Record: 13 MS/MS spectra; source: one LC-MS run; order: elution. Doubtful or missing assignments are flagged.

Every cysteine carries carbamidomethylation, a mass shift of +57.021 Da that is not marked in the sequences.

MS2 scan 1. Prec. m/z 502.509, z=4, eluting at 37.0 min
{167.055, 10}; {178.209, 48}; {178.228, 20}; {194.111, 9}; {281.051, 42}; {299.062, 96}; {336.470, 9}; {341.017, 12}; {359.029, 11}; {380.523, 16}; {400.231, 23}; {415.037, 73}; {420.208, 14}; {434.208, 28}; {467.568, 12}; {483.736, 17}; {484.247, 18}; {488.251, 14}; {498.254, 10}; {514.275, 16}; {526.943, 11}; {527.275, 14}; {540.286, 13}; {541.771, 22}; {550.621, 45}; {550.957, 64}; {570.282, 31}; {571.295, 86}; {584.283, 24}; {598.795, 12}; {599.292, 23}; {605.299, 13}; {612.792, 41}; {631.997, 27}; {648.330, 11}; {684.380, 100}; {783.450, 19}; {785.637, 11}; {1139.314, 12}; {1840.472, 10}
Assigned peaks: y6 (684.380), y5 (571.295), y15+++ 13C (550.957), y15+++ (550.621), b10++ (612.792), y3 (400.231), y7 (783.450), y4 (514.275), y14+++ 13C (527.275), y14+++ (526.943), precursor-NH3++++ (498.254)
Best match: DK[GG]ADRTQTGHVLGNPQR
Est. probability: 0.90
Protein's organism: Homo sapiens
Order taken from the database: D1-K2, D4-H10, P15-R17

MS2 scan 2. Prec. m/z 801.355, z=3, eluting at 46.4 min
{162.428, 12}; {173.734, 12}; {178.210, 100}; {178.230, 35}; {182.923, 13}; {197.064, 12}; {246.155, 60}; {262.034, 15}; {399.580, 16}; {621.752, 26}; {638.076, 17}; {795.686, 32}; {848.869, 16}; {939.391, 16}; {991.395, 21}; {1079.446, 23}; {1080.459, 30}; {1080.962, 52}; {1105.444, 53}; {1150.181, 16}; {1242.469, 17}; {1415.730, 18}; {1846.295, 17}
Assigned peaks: y2 (246.155), y9 (1105.444), y18++ 13C (1080.962), precursor-NH3+++ (795.686), y18++ (1080.459), y10++ (621.752), y8 (991.395)
Best match: K[GG]PDAYTEQLHNEEENEDAR
Est. probability: 0.90
Protein's organism: Homo sapiens
Order taken from the database: P2-L9, E12-D17, A18-R19

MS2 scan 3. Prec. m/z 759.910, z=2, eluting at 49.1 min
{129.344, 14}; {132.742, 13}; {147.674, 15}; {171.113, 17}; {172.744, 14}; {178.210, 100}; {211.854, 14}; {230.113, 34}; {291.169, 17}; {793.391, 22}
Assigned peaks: b2 (230.113), y3 (291.169)
Best match: TQVSLK[GG]DQITSGK
Est. probability: 0.55
Other contenders: anything else (0.45)

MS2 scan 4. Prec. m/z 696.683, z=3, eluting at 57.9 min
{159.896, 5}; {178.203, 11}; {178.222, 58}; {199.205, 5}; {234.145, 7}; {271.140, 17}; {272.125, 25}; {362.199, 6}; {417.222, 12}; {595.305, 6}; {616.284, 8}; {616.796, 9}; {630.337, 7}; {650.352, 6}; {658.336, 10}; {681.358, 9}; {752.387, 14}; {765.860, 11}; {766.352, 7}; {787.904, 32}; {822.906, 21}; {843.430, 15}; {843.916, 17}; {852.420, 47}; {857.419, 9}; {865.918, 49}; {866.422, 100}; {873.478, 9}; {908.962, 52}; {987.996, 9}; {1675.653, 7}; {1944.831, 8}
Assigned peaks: y15++ (908.962), y14++ (852.420), y13++ (787.904), b3 (272.125), y14-NH3++ (843.916), y14-H2O++ (843.430), y12++ (752.387), y6 (681.358), y2 (234.145), y9++ (595.305), y3 (362.199)
Best match: DGVIEASINHEK[GG]GYVQSK
Est. probability: 0.90
Protein's organism: Homo sapiens
Order taken from the database: D1-V3, S7-N9, H10-K12, G13-V15, S17-K18

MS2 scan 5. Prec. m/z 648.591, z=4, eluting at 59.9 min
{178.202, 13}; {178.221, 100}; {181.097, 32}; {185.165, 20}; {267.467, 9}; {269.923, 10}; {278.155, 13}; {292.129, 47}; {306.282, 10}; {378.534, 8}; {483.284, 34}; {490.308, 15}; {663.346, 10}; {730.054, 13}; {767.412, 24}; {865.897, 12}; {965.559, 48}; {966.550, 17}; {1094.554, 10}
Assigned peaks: y8 (965.559), b2 (292.129), y8++ (483.284), y19+++ (767.412), y4 (490.308), y2 (278.155)
Best match: YQLSIHK[GG]NPNTSEPQHLLVMK
Est. probability: 0.60
Other contenders: anything else (0.40)

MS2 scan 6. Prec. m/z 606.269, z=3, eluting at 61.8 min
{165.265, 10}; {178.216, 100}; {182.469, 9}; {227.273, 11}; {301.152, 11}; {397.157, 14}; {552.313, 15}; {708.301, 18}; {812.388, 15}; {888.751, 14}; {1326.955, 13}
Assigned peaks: y10++ (708.301), y3 (552.313), y5 (812.388), b3 (301.152)
Best match: NSVTPDMMEEMYK[GG]K
Est. probability: 0.85
Other contenders: anything else (0.15)
Protein's organism: Homo sapiens
Order taken from the database: N1-V3, P5-E9, E10-M11, Y12-K14

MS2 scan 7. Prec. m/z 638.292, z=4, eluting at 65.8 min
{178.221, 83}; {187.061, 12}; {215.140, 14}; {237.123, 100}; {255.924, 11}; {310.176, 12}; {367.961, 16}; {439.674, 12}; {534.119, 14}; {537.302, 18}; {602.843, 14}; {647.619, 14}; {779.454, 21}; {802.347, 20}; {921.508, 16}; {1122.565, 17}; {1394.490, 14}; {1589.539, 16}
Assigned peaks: a2 (237.123), y5 (779.454), y4 (537.302), y8 (1122.565), y2 (310.176)
Best match: TYDATTHFETTCDDIK[GG]NIYK
Est. probability: 0.60
Other contenders: anything else (0.40)

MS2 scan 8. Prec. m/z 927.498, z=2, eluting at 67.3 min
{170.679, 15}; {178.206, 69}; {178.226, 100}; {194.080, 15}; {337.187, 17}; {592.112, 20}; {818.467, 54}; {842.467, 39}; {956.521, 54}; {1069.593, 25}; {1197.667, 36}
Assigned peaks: y13++ (818.467), y8 (956.521), y10 (1197.667)
Best match: MSPVK[GG]QLNPINLTER
Est. probability: 0.90
Protein's organism: Homo sapiens
Order taken from the database: M1-S2, P3-K5, Q6-L7, N8-R15

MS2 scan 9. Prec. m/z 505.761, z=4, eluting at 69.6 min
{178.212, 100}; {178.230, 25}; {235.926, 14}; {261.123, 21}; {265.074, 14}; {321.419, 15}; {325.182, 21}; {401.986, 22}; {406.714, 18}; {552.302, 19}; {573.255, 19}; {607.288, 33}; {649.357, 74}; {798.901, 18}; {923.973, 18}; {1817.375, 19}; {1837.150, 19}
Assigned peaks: y5 (649.357), y5++ (325.182), b8++ (573.255), y4 (552.302)
Best match: FLHCTEK[GG]DLIPYLEK
Est. probability: 0.60
Other contenders: anything else (0.40)

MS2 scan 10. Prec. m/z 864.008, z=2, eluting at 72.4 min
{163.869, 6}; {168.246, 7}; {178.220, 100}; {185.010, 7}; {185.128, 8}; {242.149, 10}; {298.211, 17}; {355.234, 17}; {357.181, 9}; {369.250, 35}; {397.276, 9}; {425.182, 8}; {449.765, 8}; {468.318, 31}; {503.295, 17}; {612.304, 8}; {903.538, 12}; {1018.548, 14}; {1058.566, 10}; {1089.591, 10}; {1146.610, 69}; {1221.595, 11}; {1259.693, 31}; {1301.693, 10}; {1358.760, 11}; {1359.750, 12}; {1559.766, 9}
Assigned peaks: y10 (1146.610), b4 (369.250), y11 (1259.693), b5 (468.318), b3 (298.211), y3 (503.295), y8 (1018.548), y7 (903.538), y12 (1358.760), y9 (1089.591), int(IGA) (242.149), b2 (185.128)
Best match: ALLAVIGADSVTLK[GG]NK
Est. probability: 0.95
Protein's organism: Homo sapiens
Order taken from the database: A1-L2, S10-L13, K14-K16

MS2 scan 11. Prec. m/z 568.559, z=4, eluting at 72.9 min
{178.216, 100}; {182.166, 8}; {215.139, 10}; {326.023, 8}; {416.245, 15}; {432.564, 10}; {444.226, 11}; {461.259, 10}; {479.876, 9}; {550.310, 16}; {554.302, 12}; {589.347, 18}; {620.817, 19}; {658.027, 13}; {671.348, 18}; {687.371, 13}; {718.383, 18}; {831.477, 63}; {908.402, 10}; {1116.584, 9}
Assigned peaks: y6 (831.477), b9++ (620.817), y5 (718.383), b10++ (671.348), y4 (589.347), y6++ (416.245), y11++ (687.371), y3-NH3 (444.226), y3 (461.259), a2 (215.139)
Best match: LEK[GG]HYLDINTVLEKWQK
Est. probability: 0.90
Protein's organism: Homo sapiens
Order taken from the database: L1-L6, D7-N9, W15-K17

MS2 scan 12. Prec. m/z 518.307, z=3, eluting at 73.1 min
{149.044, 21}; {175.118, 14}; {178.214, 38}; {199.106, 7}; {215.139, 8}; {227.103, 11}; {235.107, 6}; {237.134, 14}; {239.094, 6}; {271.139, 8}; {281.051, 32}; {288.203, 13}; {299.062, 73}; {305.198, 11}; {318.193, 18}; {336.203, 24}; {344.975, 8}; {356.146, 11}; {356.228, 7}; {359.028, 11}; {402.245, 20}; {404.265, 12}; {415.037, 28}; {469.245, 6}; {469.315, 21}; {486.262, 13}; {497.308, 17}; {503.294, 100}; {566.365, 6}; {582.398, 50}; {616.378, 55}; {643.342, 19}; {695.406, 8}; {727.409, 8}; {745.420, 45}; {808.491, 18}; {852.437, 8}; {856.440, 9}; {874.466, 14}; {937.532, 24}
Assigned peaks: y4 (503.294), y5 (616.378), b4 (582.398), y6 (745.420), b7 (937.532), b3 (469.315), y3 (402.245), b6 (808.491), y7 (874.466), y1 (175.118), y2 (288.203), y8++ (486.262), int(PEE) (356.146), int(PE) (227.103), y7-H2O (856.440), int(IT) (215.139), y6-H2O (727.409), b2 (356.228), int(PE-CO) (199.106), int(K[GG]ILP) (566.365)
Best match: LK[GG]ILPEEITNLR
Est. probability: 0.99
Protein's organism: Homo sapiens
Order taken from the database: L1-K2

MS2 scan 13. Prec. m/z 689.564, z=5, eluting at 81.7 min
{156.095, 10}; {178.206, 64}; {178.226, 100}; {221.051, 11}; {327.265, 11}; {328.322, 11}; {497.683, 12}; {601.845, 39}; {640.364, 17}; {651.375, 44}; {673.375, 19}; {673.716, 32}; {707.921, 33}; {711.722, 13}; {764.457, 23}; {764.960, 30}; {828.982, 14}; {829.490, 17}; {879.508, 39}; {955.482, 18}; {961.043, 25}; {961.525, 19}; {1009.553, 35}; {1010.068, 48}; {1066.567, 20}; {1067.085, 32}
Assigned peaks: y10++ (651.375), y9++ (601.845), y14++ (879.508), y16++ (1009.553), y11++ (707.921), y16+++ 13C (673.716), y12++ 13C (764.960), y15++ (961.043), y12++ (764.457), y17++ (1066.567), y16+++ (673.375), b9 (955.482), y13++ 13C (829.490), b6 (640.364), y13++ (828.982)
Best match: SPLQTIGEEQTQNPYTELLVLK[GG]AHHDIVR
Est. probability: 0.90
Protein's organism: Homo sapiens
Order taken from the database: S1-I6, G7-E9, Q10-Q12, L21-R29

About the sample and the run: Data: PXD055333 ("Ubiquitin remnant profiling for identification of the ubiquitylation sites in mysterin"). The sample was sourced from Homo sapiens. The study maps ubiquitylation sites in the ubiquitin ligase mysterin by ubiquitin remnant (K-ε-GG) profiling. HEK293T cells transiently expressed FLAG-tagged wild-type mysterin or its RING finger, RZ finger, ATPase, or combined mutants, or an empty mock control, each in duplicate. Sample conditions: strain: HEK293T; material: cells; genotype: mysterin ATPase mutant (K2426A/K2775A) overexpression; extract: K-ε-GG ubiquitin remnant peptide enrichment. The protein sample was treated with trypsin for digestion. Spectra were recorded on Orbitrap Fusion Lumos using HCD fragmentation.